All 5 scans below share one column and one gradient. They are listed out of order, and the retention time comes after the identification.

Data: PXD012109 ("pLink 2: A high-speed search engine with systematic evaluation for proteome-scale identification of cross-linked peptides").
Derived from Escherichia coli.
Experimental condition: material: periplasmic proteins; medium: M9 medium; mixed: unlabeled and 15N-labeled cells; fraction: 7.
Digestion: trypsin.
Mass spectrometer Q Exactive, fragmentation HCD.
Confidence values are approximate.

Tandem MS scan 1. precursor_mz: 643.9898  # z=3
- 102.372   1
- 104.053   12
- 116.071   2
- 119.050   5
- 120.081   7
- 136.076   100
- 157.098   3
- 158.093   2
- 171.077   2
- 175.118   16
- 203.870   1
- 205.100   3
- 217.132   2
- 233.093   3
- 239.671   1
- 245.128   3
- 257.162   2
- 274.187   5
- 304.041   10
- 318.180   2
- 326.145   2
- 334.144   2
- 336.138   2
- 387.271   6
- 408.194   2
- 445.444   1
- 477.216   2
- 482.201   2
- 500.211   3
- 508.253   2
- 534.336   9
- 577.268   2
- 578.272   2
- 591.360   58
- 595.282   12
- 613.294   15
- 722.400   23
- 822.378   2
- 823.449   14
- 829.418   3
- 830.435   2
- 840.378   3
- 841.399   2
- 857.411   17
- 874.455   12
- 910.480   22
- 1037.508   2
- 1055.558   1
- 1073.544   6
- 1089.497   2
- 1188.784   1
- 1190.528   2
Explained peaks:
175.118 → y_1 +R
274.187 → y_2 +V
387.271 → y_3 +L
534.336 → y_4 +F
591.360 → y_5 +G
722.400 → y_6 +M
823.449 → y_7 +T
910.480 → y_8 +S
1073.544 → y_9 +Y
613.294 → b_6
857.411 → b_8 +PF
158.093 → y_1-NH3
257.162 → y_2-NH3
508.253 → b_5-H2O
595.282 → b_6-H2O
1089.497 → b_10-H2O
829.418 → a_8
205.100 → int TM-CO
217.132 → int PF-CO
233.093 → int TM
245.128 → int PF
318.180 → int GFL
326.145 → int PNN
336.138 → int MGF
500.211 → int PNNSS
104.053 → imm. M
120.081 → imm. F
136.076 → imm. Y
Proposed sequence: LPNNSSPFYSTMGFLVR (0.99)
Elution time: 65.1 minutes

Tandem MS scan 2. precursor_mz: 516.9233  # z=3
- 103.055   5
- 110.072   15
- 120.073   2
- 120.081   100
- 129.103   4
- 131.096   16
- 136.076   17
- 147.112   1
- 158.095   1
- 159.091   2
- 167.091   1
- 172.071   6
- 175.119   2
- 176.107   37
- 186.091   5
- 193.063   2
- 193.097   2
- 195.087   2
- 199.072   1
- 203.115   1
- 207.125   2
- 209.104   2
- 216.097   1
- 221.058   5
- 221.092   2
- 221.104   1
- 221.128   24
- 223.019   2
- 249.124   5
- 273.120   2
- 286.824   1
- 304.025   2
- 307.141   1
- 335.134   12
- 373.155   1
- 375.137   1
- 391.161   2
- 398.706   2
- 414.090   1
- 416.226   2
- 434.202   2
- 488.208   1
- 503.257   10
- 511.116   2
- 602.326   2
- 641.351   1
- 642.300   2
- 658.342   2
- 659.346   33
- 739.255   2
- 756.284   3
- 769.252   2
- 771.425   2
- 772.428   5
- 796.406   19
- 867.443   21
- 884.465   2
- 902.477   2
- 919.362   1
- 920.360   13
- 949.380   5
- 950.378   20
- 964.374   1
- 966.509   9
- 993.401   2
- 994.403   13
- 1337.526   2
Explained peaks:
175.119 → y_1 +R
416.226 → y_4 +GPS
503.257 → y_5 +S
602.326 → y_6 +V
659.346 → y_7 +G
796.406 → y_8 +H
398.706 → y_8 2+
867.443 → y_9 +A
966.509 → y_10 +V
249.124 → b_2 +FT
158.095 → y_1-NH3
221.128 → a_2
167.091 → int HG-CO
172.071 → int NG
193.097 → int GY-CO
195.087 → int HG
209.104 → int AH
216.097 → int TN
221.092 → int GY
273.120 → int TNG
335.134 → int NGY
434.202 → int NGYV
110.072 → imm. H
120.081 → imm. F
136.076 → imm. Y
Proposed sequence: FTNGYVAHGVSGPSR (0.99)
Elution time: 31.6 minutes

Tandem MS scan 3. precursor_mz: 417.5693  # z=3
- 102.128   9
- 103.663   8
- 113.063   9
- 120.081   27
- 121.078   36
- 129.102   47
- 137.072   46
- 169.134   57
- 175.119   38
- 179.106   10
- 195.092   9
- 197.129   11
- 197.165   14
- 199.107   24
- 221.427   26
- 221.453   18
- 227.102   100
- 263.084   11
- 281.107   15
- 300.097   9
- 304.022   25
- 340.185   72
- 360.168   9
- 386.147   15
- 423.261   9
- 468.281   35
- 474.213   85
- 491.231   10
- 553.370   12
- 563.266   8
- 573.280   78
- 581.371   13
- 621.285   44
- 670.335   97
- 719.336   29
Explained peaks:
175.119 → y_1 +R
474.213 → y_3 +AC[+125.0477]
573.280 → y_4 +V
670.335 → y_5 +P
468.281 → b_4
581.371 → b_5 +I
386.147 → y_2-NH3
553.370 → a_5
340.185 → int LPE
Proposed sequence: KLPEIPVAC[+125.0477]R (0.99)
Elution time: 46.4 minutes

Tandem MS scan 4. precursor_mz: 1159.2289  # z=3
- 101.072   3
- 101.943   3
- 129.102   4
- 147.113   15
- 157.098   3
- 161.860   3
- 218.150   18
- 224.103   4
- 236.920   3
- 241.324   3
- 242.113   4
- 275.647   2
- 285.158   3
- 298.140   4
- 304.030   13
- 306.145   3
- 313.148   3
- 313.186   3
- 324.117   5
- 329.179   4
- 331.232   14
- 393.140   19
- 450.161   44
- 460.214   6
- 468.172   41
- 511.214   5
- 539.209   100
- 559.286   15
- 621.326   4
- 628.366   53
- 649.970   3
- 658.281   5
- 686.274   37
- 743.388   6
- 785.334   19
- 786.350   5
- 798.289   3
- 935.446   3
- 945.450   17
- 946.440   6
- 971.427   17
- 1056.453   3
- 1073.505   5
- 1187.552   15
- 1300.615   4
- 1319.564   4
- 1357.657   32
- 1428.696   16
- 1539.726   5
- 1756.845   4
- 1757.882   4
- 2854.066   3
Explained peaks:
147.113 → y_1 +K
218.150 → y_2 +A
331.232 → y_3 +I
628.366 → y_6 +PAE
743.388 → y_7 +D
945.450 → y_9 +SD
1073.505 → y_10 +Q
1187.552 → y_11 +N
1357.657 → y_13 +GL
1428.696 → y_14 +A
1756.845 → y_17 +SLQ
324.117 → b_3 +[-17.0265]-QDP
468.172 → b_5 +SG
539.209 → b_6 +A
686.274 → b_7 +F
785.334 → b_8 +V
971.427 → b_9 +W
129.102 → y_1-H2O
1539.726 → y_15-NH3
393.140 → b_4-H2O
450.161 → b_5-H2O
1319.564 → b_12-NH3
511.214 → a_6
658.281 → a_7
224.103 → int PSG-H2O
242.113 → int PSG
298.140 → int PAE
306.145 → int YAA
313.148 → int PSGA
313.186 → int ALQ
329.179 → int LQS
460.214 → int PSGAF
559.286 → int PSGAFV
101.072 → imm. Q
Proposed sequence: [-17.0265]-QDPSGAFVWTTYAALQSLQAGLNQSDDPAEIAK (0.99)
Elution time: 69.7 minutes

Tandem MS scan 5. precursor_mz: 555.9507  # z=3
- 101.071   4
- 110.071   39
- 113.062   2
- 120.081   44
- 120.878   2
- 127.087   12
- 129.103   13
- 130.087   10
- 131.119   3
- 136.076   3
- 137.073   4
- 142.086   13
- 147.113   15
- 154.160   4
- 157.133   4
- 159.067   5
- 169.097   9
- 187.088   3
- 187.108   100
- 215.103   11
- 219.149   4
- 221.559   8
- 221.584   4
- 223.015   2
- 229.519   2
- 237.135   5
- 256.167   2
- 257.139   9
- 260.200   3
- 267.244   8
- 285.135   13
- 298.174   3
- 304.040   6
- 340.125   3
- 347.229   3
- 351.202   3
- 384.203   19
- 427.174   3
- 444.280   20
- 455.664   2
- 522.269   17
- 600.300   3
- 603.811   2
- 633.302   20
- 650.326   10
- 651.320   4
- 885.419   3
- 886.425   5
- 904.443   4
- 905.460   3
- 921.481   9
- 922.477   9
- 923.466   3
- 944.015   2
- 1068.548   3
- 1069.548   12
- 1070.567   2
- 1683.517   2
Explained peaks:
147.113 → y_1 +K
351.202 → y_3 +GF
522.269 → y_5 +GN
650.326 → y_6 +Q
921.481 → y_9 +SAI
1068.548 → y_10 +F
215.103 → b_2 +DV
129.103 → y_1-H2O
130.087 → y_1-NH3
633.302 → y_6-NH3
885.419 → b_8-H2O
187.108 → a_2
237.135 → int VH
257.139 → int HF-CO
285.135 → int HF
384.203 → int FVH
101.071 → imm. Q
110.071 → imm. H
120.081 → imm. F
922.477 → y_9 13C
Proposed sequence: DVFVHFSAIQGNGFK (0.99)
Elution time: 53.6 minutes